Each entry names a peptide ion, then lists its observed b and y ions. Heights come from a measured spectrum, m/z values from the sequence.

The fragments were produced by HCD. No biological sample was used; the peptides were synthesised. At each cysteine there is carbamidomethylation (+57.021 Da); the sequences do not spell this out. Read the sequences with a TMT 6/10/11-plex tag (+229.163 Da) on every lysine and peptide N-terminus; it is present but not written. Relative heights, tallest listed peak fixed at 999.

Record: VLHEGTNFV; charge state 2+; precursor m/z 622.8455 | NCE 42
    118.086: 20 y1
    265.155: 70 y2
    329.239: 410 b1
    354.716: 400 b4^2
    383.226: 460 b5^2
    433.750: 80 b6^2
    442.323: 999 b2
    490.772: 130 b7^2
    579.382: 420 b3
    708.424: 110 b4
    765.446: 60 b5
    866.493: 10 b6
    980.536: 20 b7

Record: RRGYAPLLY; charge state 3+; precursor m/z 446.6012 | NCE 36
    182.081: 549 y1
    271.690: 20 b2^2
    295.165: 80 y2
    300.201: 40 b3^2
    381.732: 100 b4^2
    386.271: 20 b1
    408.249: 40 y3
    417.251: 509 b5^2
    465.777: 999 b6^2
    522.319: 939 b7^2
    542.372: 20 b2
    578.861: 80 b8^2
    599.394: 20 b3
    762.457: 20 b4
    833.494: 40 b5
    930.547: 90 b6
    1043.631: 70 b7

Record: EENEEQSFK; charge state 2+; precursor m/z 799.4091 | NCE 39
    359.213: 879 b1
    376.276: 999 y1
    488.255: 679 b2
    523.344: 549 y2
    602.298: 470 b3
    610.376: 669 y3
    731.341: 629 b4
    738.435: 400 y4
    860.383: 689 b5
    867.477: 320 y5
    988.442: 420 b6
    996.520: 140 y6
    1075.474: 290 b7
    1110.563: 150 y7
    1222.542: 130 b8
    1239.605: 170 y8

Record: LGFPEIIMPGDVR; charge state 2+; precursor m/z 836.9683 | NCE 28
    175.119: 60 y1
    274.187: 999 y2
    343.254: 110 b1
    400.276: 50 b2
    543.289: 70 y5
    547.344: 270 b3
    674.329: 30 y6
    773.440: 50 b5
    787.413: 20 y7
    886.524: 50 b6
    900.497: 30 y8
    999.608: 60 b7
    1126.593: 140 y10
    1130.648: 80 b8
    1330.682: 50 y12
    1399.749: 180 b11

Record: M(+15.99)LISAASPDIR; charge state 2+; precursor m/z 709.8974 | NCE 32
    175.119: 100 y1
    288.203: 999 y2
    377.206: 50 b1
    490.290: 40 b2
    500.283: 20 y4
    587.315: 10 y5
    603.374: 50 b3
    658.352: 20 y6
    690.406: 20 b4
    729.389: 30 y7
    761.443: 20 b5
    816.421: 90 y8
    832.480: 40 b6
    919.512: 50 b7
    929.505: 50 y9
    1042.589: 70 y10
    1131.592: 140 b9

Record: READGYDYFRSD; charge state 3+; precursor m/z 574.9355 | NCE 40
    134.045: 40 y1
    193.639: 90 b1^2
    221.077: 60 y2
    258.161: 100 b2^2
    293.679: 80 b3^2
    351.193: 869 b4^2
    377.178: 70 y3
    379.703: 110 b5^2
    386.271: 20 b1
    461.235: 80 b6^2
    518.748: 999 b7^2
    524.246: 190 y4
    600.280: 180 b8^2
    673.814: 50 b9^2
    687.310: 440 y5
    701.378: 50 b4
    758.399: 40 b5
    802.337: 260 y6
    965.400: 30 y7
    1022.421: 190 y8
    1036.490: 70 b7
    1137.448: 30 y9
    1199.553: 20 b8
    1208.485: 10 y10

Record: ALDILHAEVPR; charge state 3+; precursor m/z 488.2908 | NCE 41
    175.119: 80 y1
    272.172: 100 y2
    301.207: 90 b1
    354.693: 80 y6^2
    371.240: 120 y3
    414.291: 80 b2
    446.776: 20 b6^2
    500.283: 100 y4
    529.318: 999 b3
    571.320: 300 y5
    642.402: 230 b4
    708.379: 120 y6
    755.486: 100 b5
    821.463: 20 y7

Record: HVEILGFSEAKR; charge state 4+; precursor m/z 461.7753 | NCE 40
    175.119: 170 y1
    184.118: 90 b1^2
    233.652: 70 b2^2
    298.174: 220 b3^2
    302.211: 90 y3^2
    354.716: 10 b4^2
    366.732: 20 y4^2
    367.229: 999 b1
    410.248: 70 y5^2
    466.298: 340 b2
    483.782: 80 y6^2
    512.293: 559 y7^2
    513.303: 70 b7^2
    568.835: 340 y8^2
    595.340: 629 b3
    603.414: 20 y3
    625.377: 70 y9^2
    689.898: 20 y10^2
    708.424: 90 b4
    819.489: 40 y5
    878.530: 10 b6
    1023.578: 50 y7
    1136.662: 20 y8

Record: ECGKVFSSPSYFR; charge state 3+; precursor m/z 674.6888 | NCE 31
    175.119: 809 y1
    322.187: 60 y2
    335.171: 30 y5^2
    359.213: 280 b1
    467.265: 370 b4^2
    516.799: 569 b5^2
    519.243: 80 b2
    590.333: 460 b6^2
    633.849: 440 b7^2
    669.336: 609 y5
    677.365: 789 b8^2
    723.901: 40 y10^2
    752.411: 200 y11^2
    756.367: 200 y6
    769.408: 979 b10^2
    832.427: 609 y12^2
    843.400: 350 y7
    850.940: 999 b11^2
    924.474: 799 b12^2
    990.468: 440 y8
    1089.536: 190 y9

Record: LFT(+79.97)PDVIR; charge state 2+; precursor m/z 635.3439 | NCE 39
    175.119: 739 y1
    288.203: 120 y2
    343.254: 529 b1
    387.271: 969 y3
    490.323: 210 b2
    502.298: 40 y4
    599.351: 999 y5
    883.416: 70 b5
    982.485: 40 b6

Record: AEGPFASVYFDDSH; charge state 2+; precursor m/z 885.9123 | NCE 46
    156.077: 999 y1
    243.109: 240 y2
    301.207: 300 b1
    358.136: 50 y3
    430.250: 400 b2
    473.163: 30 y4
    487.271: 569 b3
    584.324: 70 b4
    620.231: 10 y5
    731.393: 310 b5
    802.430: 210 b6
    889.462: 150 b7
    988.530: 10 b8